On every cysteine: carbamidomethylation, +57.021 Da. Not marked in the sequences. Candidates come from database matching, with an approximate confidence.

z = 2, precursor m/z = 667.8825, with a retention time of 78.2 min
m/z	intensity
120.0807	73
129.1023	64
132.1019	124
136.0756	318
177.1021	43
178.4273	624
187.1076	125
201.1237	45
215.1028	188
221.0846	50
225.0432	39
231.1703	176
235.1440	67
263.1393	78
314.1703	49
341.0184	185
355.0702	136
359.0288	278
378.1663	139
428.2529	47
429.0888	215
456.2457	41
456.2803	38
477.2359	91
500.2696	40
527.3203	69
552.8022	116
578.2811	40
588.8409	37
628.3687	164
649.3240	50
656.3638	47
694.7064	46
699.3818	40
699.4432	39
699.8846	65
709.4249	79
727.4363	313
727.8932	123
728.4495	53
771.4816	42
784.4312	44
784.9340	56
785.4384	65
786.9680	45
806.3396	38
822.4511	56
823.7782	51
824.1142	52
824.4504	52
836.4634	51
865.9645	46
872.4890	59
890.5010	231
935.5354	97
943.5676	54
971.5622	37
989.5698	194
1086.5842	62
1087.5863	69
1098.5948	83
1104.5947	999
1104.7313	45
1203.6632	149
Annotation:
ion	m/z
y1 +L	132.10
y2 +V	231.17
b4	456.28
b5 +A	527.32
b6 +T	628.37
b7 +V	727.44
b8 +Y	890.50
b9 +V	989.57
b10 +D	1104.59
b10^2+	552.80
b11 +V	1203.66
b7-H2O	709.42
b8-H2O	872.49
b9-H2O	971.56
b10-H2O	1086.58
a7	699.44
internal VD-CO	187.11
internal TV	201.12
internal VD	215.10
internal VY-CO	235.14
internal VY	263.14
internal VDV	314.17
internal YVD	378.17
internal KDLA	428.25
internal VYVD	477.24
imm Y	136.08
b10-H2O isotope	1087.59
Sequence: VKDLATVYVDVL
Match probability: 98%
Competing matches: none found
Modifications: none
Calculated monoisotopic mass: 1333.7493 Da
Precursor error: +0.8 ppm
Matched intensity: 56%
Bond coverage: 8 of 11
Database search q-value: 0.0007
Protein: Apolipoprotein A-I (APOA1, P02647)
Location: 35-46
Protein's organism: Homo sapiens
Peptide ends: one end was not made by the enzyme
Residues the ladder does not order: V1-L4

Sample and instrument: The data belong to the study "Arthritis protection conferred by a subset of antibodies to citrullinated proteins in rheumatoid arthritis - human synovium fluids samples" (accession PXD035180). The sample was obtained from Homo sapiens. Sample details: material: synovial fluid, immunoprecipitated; clinical group: rheumatoid arthritis. Protease used: trypsin. Fragmentation: HCD; instrument: Orbitrap Fusion Lumos.